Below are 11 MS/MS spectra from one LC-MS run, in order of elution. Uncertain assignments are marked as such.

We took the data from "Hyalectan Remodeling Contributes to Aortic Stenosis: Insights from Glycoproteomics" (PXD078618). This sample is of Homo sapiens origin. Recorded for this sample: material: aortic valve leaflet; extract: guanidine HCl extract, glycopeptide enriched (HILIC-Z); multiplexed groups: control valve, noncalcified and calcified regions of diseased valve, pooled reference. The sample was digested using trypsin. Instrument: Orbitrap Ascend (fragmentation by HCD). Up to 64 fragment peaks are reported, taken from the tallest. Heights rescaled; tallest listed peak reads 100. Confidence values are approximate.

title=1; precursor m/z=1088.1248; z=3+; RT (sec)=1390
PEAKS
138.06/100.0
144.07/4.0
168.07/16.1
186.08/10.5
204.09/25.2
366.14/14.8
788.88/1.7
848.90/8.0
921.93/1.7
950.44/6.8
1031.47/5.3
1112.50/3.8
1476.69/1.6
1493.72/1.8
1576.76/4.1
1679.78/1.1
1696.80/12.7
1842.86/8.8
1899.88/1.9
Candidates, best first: none found

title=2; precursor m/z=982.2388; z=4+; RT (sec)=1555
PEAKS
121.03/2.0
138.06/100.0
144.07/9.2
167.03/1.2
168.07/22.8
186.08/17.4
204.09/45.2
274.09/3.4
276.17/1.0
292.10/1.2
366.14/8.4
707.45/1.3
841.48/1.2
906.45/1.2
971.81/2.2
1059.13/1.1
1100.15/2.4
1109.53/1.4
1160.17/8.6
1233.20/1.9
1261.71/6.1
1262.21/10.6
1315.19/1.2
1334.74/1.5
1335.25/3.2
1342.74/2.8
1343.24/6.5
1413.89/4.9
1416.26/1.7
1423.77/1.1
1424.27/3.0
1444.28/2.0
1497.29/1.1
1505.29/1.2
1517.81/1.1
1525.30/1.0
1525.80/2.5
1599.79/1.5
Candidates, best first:
1. [TMTpro]-K[TMTpro]K[TMTpro]EDALNETR with an N-glycan of about 1810 Da, composition not settled, fairly high
Fragment ions: 276.17 [y2], 1413.89 [b4], 707.45 [b4 2+], 138.06 [HexNAc fragment], 144.07 [HexNAc fragment], 168.07 [HexNAc-2H2O], 186.08 [HexNAc-H2O], 204.09 [HexNAc], 366.14 [HexHexNAc], 841.48 [Y2 3+], 1160.17 [Y1 2+], 1233.20 [Y1+Fuc 2+], 1261.71 [Y2 2+], 1334.74 [Y2+Fuc 2+], 1342.74 [Y3 2+], 1423.77 [Y4 2+], 1262.21 [Y2 2+ M+1], 1335.25 [Y2+Fuc 2+ M+1], 1343.24 [Y3 2+ M+1], 1424.27 [Y4 2+ M+1]

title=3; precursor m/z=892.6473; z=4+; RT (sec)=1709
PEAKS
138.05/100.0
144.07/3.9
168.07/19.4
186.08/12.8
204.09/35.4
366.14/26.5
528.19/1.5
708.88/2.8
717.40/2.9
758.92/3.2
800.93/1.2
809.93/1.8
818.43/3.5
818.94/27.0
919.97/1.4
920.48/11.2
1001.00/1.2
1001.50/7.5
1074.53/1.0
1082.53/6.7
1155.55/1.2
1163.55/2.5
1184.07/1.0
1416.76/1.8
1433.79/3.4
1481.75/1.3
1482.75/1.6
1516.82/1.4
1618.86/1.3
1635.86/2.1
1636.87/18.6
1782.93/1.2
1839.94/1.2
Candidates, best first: unassigned

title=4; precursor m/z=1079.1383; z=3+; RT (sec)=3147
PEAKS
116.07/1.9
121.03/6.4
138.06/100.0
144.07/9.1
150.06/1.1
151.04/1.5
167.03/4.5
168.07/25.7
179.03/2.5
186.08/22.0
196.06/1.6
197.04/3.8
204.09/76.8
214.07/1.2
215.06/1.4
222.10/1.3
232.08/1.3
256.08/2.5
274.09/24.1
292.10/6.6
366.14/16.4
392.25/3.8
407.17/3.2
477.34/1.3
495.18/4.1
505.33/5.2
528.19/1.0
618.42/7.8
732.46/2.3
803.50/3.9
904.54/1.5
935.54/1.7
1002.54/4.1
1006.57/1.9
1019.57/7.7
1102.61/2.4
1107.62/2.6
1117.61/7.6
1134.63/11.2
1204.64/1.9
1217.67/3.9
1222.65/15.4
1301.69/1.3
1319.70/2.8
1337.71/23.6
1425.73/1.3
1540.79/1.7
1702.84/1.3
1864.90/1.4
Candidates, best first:
1. [TMTpro]-SIINATDP plus an N-glycan near 2101 Da; its composition is open, fairly high
Fragment ions: 116.07 [y1], 392.25 [b1], 505.33 [b2], 618.42 [b3], 732.46 [b4], 803.50 [b5], 904.54 [b6], 1019.57 [b7], 1002.54 [b7-NH3], 477.34 [a2], 138.06 [HexNAc fragment], 144.07 [HexNAc fragment], 168.07 [HexNAc-2H2O], 186.08 [HexNAc-H2O], 204.09 [HexNAc], 274.09 [NeuAc-H2O], 292.10 [NeuAc], 366.14 [HexHexNAc], 528.19 [Hex2HexNAc], 1134.63 [Y0], 1337.71 [Y1], 1540.79 [Y2], 1702.84 [Y3], 1864.90 [Y4]

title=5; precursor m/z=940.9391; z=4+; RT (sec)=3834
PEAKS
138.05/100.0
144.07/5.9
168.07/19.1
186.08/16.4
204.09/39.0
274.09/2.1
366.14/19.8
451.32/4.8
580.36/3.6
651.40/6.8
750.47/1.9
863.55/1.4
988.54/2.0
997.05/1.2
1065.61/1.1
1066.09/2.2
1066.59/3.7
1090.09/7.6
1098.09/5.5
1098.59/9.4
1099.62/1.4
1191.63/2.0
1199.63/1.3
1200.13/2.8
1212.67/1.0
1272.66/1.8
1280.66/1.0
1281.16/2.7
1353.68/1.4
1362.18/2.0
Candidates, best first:
1. [TMTpro]-N[Glycan:HexNAc4Hex6]MTLFSDLVAEK[TMTpro], fairly high
Fragment ions: 451.32 [y1], 580.36 [y2], 651.40 [y3], 750.47 [y4], 863.55 [y5], 1065.61 [y7], 1212.67 [y8], 138.05 [HexNAc fragment], 144.07 [HexNAc fragment], 168.07 [HexNAc-2H2O], 186.08 [HexNAc-H2O], 204.09 [HexNAc], 366.14 [HexHexNAc], 1090.09 [Y1 2+], 1191.63 [Y2 2+], 1272.66 [Y3 2+], 1353.68 [Y4 2+]

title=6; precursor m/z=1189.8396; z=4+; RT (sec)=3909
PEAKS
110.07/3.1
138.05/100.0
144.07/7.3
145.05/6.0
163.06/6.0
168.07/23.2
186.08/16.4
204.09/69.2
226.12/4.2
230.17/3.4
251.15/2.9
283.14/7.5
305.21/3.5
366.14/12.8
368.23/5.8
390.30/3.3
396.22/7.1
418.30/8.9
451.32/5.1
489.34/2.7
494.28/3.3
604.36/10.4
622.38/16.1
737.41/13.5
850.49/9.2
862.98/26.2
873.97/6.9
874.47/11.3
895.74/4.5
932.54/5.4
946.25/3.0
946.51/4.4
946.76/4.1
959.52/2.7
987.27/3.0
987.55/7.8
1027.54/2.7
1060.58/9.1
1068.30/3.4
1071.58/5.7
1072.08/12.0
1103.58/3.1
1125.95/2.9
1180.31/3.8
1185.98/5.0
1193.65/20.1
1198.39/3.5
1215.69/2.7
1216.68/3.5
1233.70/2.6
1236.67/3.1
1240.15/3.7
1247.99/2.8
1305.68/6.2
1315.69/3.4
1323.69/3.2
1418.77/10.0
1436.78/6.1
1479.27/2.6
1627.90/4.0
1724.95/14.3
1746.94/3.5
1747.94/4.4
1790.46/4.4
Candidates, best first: unidentified

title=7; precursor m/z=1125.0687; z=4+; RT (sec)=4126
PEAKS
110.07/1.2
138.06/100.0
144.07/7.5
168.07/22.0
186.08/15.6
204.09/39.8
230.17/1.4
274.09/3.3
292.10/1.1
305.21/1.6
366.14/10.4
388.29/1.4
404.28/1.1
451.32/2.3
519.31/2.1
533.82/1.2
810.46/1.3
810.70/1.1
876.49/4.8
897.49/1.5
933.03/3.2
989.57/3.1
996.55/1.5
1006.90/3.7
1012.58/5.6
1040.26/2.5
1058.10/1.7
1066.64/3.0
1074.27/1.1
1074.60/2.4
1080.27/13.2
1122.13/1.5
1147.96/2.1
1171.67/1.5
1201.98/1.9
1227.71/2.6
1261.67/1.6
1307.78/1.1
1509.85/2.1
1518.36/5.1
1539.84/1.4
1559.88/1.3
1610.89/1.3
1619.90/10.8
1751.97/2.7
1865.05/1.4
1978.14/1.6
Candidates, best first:
1. [TMTpro]-VDK[TMTpro]DLQSLEDILHQVENK[TMTpro] carrying about 1461 Da of N-glycan of unsettled composition, taking the precursor as the M+1 isotope peak, fairly high
Fragment ions: 451.32 [y1], 1171.67 [y7], 404.28 [b1], 519.31 [b2], 1066.64 [b4], 533.82 [b4 2+], 1307.78 [b6], 1751.97 [b10], 876.49 [b10 2+], 1865.05 [b11], 933.03 [b11 2+], 1978.14 [b12], 989.57 [b12 2+], 1058.10 [b13 2+], 1122.13 [b14 2+], 1619.90 [b9-NH3], 810.46 [b9-NH3 2+], 138.06 [HexNAc fragment], 144.07 [HexNAc fragment], 168.07 [HexNAc-2H2O], 186.08 [HexNAc-H2O], 204.09 [HexNAc], 366.14 [HexHexNAc], 1012.58 [Y0 3+], 1080.27 [Y1 3+], 1147.96 [Y2 3+], 1201.98 [Y3 3+], 1518.36 [Y0 2+], 110.07 [imm. H], 305.21 [intact tag]

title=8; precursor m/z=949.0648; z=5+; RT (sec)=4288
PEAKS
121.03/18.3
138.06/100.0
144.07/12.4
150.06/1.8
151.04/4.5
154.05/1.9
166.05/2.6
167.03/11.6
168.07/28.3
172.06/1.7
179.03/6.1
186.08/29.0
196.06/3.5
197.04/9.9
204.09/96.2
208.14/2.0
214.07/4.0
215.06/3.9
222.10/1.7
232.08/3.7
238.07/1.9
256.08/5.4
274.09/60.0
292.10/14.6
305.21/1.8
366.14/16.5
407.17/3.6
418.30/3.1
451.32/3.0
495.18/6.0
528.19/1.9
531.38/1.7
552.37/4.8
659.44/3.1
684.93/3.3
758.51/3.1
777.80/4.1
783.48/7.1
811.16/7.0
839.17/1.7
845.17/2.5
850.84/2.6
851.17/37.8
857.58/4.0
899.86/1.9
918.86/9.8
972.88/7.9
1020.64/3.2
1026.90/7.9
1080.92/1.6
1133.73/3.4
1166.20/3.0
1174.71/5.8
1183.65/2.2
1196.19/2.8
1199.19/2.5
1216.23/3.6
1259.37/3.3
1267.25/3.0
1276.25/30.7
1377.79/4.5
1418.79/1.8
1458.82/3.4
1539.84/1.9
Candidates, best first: no reliable match

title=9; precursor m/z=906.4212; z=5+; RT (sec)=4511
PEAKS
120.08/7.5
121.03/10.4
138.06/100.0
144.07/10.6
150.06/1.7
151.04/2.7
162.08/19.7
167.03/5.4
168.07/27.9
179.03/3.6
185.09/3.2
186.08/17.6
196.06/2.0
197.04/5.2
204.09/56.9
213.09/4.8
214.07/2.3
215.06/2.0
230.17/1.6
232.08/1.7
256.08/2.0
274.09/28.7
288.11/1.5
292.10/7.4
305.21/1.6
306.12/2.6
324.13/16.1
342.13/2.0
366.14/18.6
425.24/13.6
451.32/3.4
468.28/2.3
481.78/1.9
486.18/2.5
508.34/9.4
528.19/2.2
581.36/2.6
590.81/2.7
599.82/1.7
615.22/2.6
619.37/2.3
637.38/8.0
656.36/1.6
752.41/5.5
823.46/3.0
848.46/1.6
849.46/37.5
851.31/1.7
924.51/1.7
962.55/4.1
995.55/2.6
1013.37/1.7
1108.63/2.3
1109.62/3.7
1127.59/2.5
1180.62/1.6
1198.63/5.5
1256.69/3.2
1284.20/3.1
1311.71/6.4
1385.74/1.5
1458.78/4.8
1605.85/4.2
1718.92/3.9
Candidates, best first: not identified

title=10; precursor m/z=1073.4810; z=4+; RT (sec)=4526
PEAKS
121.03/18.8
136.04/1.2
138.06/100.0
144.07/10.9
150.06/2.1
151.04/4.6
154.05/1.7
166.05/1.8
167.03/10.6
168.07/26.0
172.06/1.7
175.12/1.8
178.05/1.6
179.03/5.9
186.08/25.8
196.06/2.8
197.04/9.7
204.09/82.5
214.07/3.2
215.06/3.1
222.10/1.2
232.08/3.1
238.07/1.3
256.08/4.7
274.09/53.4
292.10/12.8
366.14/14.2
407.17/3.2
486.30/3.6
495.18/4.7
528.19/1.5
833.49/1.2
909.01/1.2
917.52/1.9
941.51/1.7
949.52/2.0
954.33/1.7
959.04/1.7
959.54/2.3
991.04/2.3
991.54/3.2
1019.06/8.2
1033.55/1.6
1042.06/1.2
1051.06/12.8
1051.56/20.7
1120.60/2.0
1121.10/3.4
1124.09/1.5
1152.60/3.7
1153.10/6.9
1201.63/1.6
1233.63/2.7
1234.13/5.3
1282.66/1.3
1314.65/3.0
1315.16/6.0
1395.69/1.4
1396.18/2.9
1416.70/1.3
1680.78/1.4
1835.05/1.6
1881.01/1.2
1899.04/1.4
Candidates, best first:
1. [TMTpro]-M[Oxidation]IEN[Glycan:HexNAc5Hex4Fuc1NeuAc2]GSLSFLPTLR with an M+1 precursor, fairly high
Fragment ions: 175.12 [y1], 486.30 [y4], 833.49 [y7], 1152.60 [b8], 1395.69 [b10-NH3], 138.06 [HexNAc fragment], 144.07 [HexNAc fragment], 168.07 [HexNAc-2H2O], 186.08 [HexNAc-H2O], 204.09 [HexNAc], 274.09 [NeuAc-H2O], 292.10 [NeuAc], 366.14 [HexHexNAc], 528.19 [Hex2HexNAc], 949.52 [Y0 2+], 1051.06 [Y1 2+], 1124.09 [Y1+Fuc 2+], 1233.63 [Y3 2+], 1314.65 [Y4 2+], 1051.56 [Y1 2+ M+1], 1234.13 [Y3 2+ M+1], 1315.16 [Y4 2+ M+1]

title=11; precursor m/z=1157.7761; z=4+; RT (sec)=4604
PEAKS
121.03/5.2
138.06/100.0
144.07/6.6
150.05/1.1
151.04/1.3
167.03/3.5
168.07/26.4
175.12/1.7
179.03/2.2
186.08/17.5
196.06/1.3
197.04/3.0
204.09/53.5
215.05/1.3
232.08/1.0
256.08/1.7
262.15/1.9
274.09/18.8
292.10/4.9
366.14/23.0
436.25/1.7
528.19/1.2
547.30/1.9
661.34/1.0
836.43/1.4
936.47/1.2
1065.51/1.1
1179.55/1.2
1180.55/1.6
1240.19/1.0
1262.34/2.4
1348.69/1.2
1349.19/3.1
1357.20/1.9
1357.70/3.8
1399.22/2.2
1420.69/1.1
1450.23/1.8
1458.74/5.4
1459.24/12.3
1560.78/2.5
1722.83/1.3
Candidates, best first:
1. [TMTpro]-MLN[Glycan:HexNAc4Hex5NeuAc1]TSSLLEQLNEQFNWVSR with an M+1 precursor, fairly high
Fragment ions: 175.12 [y1], 262.15 [y2], 547.30 [y4], 661.34 [y5], 936.47 [y7], 1065.51 [y8], 1179.55 [y9], 1420.69 [y11], 436.25 [b1], 138.06 [HexNAc fragment], 144.07 [HexNAc fragment], 168.07 [HexNAc-2H2O], 186.08 [HexNAc-H2O], 204.09 [HexNAc], 274.09 [NeuAc-H2O], 292.10 [NeuAc], 366.14 [HexHexNAc], 528.19 [Hex2HexNAc], 1357.20 [Y0 2+], 1458.74 [Y1 2+], 1180.55 [y9 M+1], 1357.70 [Y0 2+ M+1], 1459.24 [Y1 2+ M+1]